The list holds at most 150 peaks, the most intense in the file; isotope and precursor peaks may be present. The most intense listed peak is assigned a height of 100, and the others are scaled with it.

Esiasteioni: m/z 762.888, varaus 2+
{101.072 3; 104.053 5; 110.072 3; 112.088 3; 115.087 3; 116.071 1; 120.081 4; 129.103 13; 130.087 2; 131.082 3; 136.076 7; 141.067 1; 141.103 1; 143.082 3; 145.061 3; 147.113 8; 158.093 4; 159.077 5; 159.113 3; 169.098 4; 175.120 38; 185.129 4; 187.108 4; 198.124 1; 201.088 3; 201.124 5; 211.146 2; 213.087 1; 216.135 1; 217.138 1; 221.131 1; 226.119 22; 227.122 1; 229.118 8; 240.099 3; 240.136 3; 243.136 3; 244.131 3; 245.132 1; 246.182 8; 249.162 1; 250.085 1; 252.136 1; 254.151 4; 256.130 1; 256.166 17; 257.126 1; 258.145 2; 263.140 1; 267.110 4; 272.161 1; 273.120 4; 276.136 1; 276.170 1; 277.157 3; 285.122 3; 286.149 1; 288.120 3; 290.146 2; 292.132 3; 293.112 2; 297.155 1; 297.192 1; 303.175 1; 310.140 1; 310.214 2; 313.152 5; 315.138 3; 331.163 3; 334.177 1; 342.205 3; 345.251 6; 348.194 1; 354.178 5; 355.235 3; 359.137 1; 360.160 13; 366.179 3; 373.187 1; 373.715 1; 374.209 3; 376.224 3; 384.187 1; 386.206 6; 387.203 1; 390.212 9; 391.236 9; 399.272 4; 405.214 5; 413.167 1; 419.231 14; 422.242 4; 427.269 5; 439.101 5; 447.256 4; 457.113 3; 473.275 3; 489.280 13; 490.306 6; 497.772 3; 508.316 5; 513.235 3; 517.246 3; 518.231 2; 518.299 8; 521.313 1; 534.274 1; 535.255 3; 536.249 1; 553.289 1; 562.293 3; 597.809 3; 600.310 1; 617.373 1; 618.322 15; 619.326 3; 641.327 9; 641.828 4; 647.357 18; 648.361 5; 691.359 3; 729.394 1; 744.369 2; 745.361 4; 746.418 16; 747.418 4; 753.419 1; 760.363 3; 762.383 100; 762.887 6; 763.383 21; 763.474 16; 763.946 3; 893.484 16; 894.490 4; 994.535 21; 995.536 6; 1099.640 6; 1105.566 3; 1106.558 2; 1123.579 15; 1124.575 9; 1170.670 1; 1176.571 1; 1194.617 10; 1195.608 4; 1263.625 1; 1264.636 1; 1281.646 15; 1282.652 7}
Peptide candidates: {"GSVSAETFKEVSQR": "99%"}
Calculated mass: 1523.7580 Da | Protein match: 60S ribosomal protein L27 (NCU01827, Q1K580) | Species: Neurospora crassa | Order not fixed by the main ion series: G1-S2
Fragment ions: 175.120 is y1, 303.175 is y2, 390.212 is y3, 489.280 is y4, 618.322 is y5, 746.418 is y6, 893.484 is y7, 994.535 is y8, 497.772 is y8++, 1123.579 is y9, 562.293 is y9++, 1194.617 is y10, 597.809 is y10++, 1281.646 is y11, 641.327 is y11++, 145.061 is b2, 244.131 is b3, 331.163 is b4, 158.093 is y1-NH3, 286.149 is y2-NH3, 373.187 is y3-NH3, 600.310 is y5-H2O, 729.394 is y6-NH3, 1105.566 is y9-H2O, 553.289 is y9-H2O++, 1263.625 is y11-H2O, 226.119 is b3-H2O, 313.152 is b4-H2O, 384.187 is b5-H2O, 513.235 is b6-H2O, 216.135 is a3, 762.887 is p++, 131.082 is int SA-CO, 141.067 is int SA-H2O, 159.077 is int SA, 159.113 is int SV-CO, 169.098 is int SV-H2O, 187.108 is int SV, 201.088 is int AE, 201.124 is int EV-CO, 229.118 is int EV, 240.136 is int KE-H2O, 258.145 is int KE, 276.170 is int FK, 288.120 is int SAE, 387.203 is int FKE-H2O, 405.214 is int FKE, 101.072 is imm Q, 112.088 is imm R-NH3, 120.081 is imm F, 227.122 is b3-H2O iso1, 619.326 is y5 iso1, 641.828 is y11++ iso1, 747.418 is y6 iso1, 894.490 is y7 iso1, 995.536 is y8 iso1, 1124.575 is y9 iso1, 1264.636 is y11-H2O iso1, 1282.652 is y11 iso1

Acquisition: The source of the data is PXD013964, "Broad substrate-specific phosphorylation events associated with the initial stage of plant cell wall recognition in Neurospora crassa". Source species: Neurospora crassa. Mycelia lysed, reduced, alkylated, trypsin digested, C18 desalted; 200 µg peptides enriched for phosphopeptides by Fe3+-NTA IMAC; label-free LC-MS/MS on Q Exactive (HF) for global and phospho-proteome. The protein sample was treated with trypsin for digestion.